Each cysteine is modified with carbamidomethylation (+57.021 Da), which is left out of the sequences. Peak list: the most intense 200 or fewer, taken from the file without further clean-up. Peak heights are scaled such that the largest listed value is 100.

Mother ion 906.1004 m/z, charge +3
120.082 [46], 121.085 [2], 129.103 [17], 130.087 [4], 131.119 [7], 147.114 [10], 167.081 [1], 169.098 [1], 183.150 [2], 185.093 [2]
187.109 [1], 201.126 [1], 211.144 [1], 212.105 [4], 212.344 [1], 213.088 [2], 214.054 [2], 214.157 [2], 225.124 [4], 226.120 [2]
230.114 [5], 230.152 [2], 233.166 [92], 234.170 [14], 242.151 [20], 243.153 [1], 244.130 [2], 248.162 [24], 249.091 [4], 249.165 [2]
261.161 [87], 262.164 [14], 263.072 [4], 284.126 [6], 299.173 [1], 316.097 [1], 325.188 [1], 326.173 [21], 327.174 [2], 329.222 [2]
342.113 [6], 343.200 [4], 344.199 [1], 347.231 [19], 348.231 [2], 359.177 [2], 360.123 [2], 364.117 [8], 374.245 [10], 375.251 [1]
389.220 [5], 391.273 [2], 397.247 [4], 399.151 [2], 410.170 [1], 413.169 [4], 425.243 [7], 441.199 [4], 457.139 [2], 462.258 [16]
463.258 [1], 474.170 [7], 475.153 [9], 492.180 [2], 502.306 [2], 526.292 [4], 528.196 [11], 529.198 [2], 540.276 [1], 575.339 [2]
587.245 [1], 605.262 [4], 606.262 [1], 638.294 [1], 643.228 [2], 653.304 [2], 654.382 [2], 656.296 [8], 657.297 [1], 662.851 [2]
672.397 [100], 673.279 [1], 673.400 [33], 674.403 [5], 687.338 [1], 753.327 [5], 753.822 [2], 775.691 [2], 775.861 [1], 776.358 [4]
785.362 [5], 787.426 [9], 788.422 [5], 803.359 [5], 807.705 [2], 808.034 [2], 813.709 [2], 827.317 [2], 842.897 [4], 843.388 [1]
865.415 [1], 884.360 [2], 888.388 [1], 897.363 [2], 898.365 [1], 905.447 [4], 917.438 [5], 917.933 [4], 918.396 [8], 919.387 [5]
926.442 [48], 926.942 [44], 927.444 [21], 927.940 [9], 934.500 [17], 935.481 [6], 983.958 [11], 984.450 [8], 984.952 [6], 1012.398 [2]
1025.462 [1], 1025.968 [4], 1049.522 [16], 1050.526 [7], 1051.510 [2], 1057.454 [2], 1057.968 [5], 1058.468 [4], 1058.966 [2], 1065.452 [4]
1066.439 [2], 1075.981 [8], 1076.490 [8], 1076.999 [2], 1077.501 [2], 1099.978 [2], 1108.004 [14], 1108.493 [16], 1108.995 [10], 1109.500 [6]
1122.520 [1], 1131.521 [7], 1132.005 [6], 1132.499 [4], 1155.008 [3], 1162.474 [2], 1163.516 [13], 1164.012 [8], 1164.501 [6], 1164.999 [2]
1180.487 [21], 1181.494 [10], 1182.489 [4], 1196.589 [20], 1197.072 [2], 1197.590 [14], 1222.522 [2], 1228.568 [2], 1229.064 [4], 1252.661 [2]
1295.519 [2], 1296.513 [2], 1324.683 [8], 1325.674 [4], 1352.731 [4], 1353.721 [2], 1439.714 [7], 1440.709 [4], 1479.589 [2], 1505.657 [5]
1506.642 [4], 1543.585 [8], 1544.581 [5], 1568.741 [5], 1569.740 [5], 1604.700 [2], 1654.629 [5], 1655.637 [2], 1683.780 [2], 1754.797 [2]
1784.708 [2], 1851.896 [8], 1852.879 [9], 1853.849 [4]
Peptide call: LFIQTM[Oxidation]DPADEDKFDFDPLDVTK (99%)
Formula: C122H182N26O42S
Calculated monoisotopic mass: 2715.2626 Da
Precursor mass error: +6.2 ppm
Intensity explained: 73%
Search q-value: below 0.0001
Ion assignments: 147.114 -> y(1); 248.162 -> y(2); 347.231 -> y(3); 462.258 -> y(4); 575.339 -> y(5); 672.397 -> y(6); 787.426 -> y(7); 934.500 -> y(8); 1049.522 -> y(9); 1196.589 -> y(10); 1324.683 -> y(11); 662.851 -> y(11)++; 1439.714 -> y(12); 1568.741 -> y(13); 1683.780 -> y(14); 1851.896 -> y(16); 926.442 -> y(16)++; 983.958 -> y(17)++; 1108.004 -> y(19)++; 1228.568 -> y(21)++; 261.161 -> b(2); 374.245 -> b(3); 502.306 -> b(4); 865.415 -> b(7); 129.103 -> y(1)-H2O; 130.087 -> y(1)-NH3; 230.152 -> y(2)-H2O; 329.222 -> y(3)-H2O; 654.382 -> y(6)-H2O; 776.358 -> y(13)-NH3++; 917.438 -> y(16)-H2O++; 1163.516 -> y(20)-NH3++; 1131.521 -> b(10)-NH3; 233.166 -> a(2); 169.098 -> int(PA); 183.150 -> int(PL-CO); 185.093 -> int(DP-CO); 201.126 -> int(VT); 211.144 -> int(PL); 212.105 -> int(QT-H2O); 213.088 -> int(DP); 214.157 -> int(IQ-CO); 230.114 -> int(QT); 242.151 -> int(IQ); 244.130 -> int(DK); 249.091 -> int(TM[Oxidation]); 263.072 -> int(M[Oxidation]D); 284.126 -> int(DPA); 325.188 -> int(IQT-H2O); 326.173 -> int(DPL); 343.200 -> int(IQT); 360.123 -> int(M[Oxidation]DP); 364.117 -> int(TM[Oxidation]D); 389.220 -> int(FIQ); 399.151 -> int(DPAD); 413.169 -> int(PADE); 425.243 -> int(PLDV); 441.199 -> int(DPLD); 492.180 -> int(QTM[Oxidation]D); 526.292 -> int(PLDVT); 528.196 -> int(PADED); 656.296 -> int(PADEDK); 120.082 -> imm F; 121.085 -> imm F iso1; 234.170 -> a(2) iso1; 243.153 -> int(IQ) iso1; 249.165 -> y(2) iso1; 262.164 -> b(2) iso1; 327.174 -> int(DPL) iso1; 348.231 -> y(3) iso1; 375.251 -> b(3) iso1; 463.258 -> y(4) iso1; 529.198 -> int(PADED) iso1; 657.297 -> int(PADEDK) iso1; 673.400 -> y(6) iso1; 674.403 -> y(6) iso2; 917.933 -> y(16)-H2O++ iso1; 926.942 -> y(16)++ iso1; 927.444 -> y(16)++ iso2; 927.940 -> y(16)++ iso3; 1050.526 -> y(9) iso1; 1164.012 -> y(20)-NH3++ iso1; 1197.590 -> y(10) iso1; 1229.064 -> y(21)++ iso1; 1440.709 -> y(12) iso1; 1569.740 -> y(13) iso1

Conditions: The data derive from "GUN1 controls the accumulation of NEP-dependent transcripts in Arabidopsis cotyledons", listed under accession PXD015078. The sample material stems from Arabidopsis thaliana. Conditions of this sample: strain: Col-0; genotype: wild type; material: seedlings (cotyledons); treatment: lincomycin; time: 6 days after sowing; extract: soluble protein fraction. The proteins had been digested by trypsin. Recorded on Q Exactive.